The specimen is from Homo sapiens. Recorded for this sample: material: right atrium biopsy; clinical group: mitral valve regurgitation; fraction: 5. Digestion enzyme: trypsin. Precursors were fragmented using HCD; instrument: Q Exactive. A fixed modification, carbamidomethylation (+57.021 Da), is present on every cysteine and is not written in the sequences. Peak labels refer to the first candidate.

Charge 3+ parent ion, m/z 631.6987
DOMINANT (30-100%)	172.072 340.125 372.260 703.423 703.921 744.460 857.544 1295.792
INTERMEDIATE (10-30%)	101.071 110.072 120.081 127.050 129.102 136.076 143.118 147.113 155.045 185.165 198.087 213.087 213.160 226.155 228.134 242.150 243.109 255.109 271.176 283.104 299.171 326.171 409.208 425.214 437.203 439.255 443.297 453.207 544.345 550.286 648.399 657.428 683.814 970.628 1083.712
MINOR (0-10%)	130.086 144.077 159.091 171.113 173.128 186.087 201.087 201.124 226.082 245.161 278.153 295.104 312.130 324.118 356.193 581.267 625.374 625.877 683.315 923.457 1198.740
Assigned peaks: 147.113 y1 +K; 372.260 y3 +PK; 443.297 y4 +A; 544.345 y5 +T; 657.428 y6 +L; 744.460 y7 +S; 857.544 y8 +I; 970.628 y9 +L; 1083.712 y10 +L; 1198.740 y11 +D; 1295.792 y12 +P; 648.399 y12^2; 172.072 b2 +GN; 243.109 b3 +A; 923.457 b10; 129.102 y1-H2O; 130.086 y1-NH3; 703.423 y13-H2O^2; 703.921 y13-NH3^2; 155.045 b2-NH3; 226.082 b3-NH3; 283.104 b4-NH3; 340.125 b5-NH3; 453.207 b6-NH3; 581.267 b7-NH3; 144.077 a2; 143.118 int GI-CO; 171.113 int GI; 173.128 int IS-CO; 186.087 int NA; 201.124 int IS; 213.087 int PD; 226.155 int PK; 228.134 int GGI; 242.150 int IQ; 299.171 int GIQ; 326.171 int PDL; 356.193 int GGIQ; 439.255 int PDLL; 101.071 imm Q
Peptide matches:
1. GNAGGIQPDLLISLTAPKK - 0.99
Elemental formula: C84H145N23O26
Error: +0.6 ppm
Intensity explained: 78%
Bonds covered: 13 of 18
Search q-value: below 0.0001
From protein: NAD(P)H-hydrate epimerase (NAXE, Q8NCW5)
Protein positions: 228-246
Taxon: Homo sapiens
Residues the ladder does not order: G1-N2, G4-Q7, P17-K18